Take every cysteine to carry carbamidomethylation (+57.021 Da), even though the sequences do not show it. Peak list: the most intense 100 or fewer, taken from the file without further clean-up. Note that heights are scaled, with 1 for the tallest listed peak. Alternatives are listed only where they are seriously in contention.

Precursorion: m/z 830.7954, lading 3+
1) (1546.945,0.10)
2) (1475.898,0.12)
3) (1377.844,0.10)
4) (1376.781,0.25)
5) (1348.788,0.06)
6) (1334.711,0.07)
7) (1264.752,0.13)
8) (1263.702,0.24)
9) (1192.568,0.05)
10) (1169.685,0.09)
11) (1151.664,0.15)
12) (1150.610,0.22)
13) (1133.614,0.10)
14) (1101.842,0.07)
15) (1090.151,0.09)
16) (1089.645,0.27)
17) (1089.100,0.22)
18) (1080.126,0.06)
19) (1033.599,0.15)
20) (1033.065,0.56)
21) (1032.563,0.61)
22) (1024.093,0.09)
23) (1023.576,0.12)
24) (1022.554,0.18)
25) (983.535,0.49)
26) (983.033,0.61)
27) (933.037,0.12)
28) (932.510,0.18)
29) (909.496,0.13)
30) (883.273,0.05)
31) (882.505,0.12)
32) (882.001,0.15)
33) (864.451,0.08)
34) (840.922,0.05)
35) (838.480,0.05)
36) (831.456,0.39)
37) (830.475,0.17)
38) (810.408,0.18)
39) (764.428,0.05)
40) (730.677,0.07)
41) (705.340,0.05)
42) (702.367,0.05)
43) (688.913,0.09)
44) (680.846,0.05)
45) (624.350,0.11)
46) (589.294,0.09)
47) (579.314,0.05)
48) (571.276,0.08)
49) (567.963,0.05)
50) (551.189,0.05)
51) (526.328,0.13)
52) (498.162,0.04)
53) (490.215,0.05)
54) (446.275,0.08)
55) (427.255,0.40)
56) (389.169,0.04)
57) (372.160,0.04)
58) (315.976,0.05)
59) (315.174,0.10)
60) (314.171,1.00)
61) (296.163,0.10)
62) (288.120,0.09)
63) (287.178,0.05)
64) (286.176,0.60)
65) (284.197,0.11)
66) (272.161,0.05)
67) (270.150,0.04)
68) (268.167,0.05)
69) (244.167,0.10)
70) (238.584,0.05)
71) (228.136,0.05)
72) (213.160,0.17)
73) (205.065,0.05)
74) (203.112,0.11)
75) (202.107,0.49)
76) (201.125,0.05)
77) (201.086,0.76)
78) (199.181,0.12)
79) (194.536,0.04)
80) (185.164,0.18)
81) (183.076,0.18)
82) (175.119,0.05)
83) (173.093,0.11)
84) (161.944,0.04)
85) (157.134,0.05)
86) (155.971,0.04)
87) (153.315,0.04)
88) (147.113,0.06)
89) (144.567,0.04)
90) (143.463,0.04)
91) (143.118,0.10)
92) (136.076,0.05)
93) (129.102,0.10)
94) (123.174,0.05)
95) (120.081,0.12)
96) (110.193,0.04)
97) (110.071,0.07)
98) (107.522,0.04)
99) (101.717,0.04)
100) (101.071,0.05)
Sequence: [+42.0106]-TGIIVTTSEAVLLQLVADKDHPK
Estimated confidence: 99%
Runners-up: nothing close
Chemical formula: C111H188N28O36
Monoisotopic mass: 2489.3741 Da
Intensity explained: 64%
Protein: Isochorismatase domain-containing protein 1 (ISOC1, Q96CN7)
Protein positions: 255-277
Organism: Homo sapiens
Stretches of unproven order: T1-G2, E9-V11, A17-D18, K19-H21
Peak assignments: 101.071 immonium Q, 110.071 immonium H, 129.102 y1-H2O, 147.113 y1, 173.093 a2, 183.076 b2-H2O, 185.164 internal IV-CO, 201.086 b2, 201.125 internal VT, 213.160 internal IV, 244.167 y2, 284.197 internal GII, 286.176 a3, 287.178 a3 M+1, 288.120 internal SEA, 296.163 b3-H2O, 314.171 b3, 315.174 b3 M+1, 389.169 internal TSEA, 427.255 b4, 526.328 b5, 624.350 y5, 810.408 y7, 838.480 y15^2+, 882.001 y16^2+, 882.505 y16^2+ M+1, 909.496 y8, 932.510 y17^2+, 983.033 y18^2+, 983.535 y18^2+ M+1, 1022.554 y9, 1023.576 y19-H2O^2+, 1032.563 y19^2+, 1033.065 y19^2+ M+1, 1080.126 y20-H2O^2+, 1089.100 y20^2+, 1133.614 y10-NH3, 1150.610 y10, 1263.702 y11, 1376.781 y12

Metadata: Sample source (organism): Homo sapiens. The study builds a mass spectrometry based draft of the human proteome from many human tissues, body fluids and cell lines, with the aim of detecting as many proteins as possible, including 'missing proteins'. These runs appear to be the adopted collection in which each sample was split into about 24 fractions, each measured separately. Proteolysis: trypsin. The experiment used HCD for fragmentation.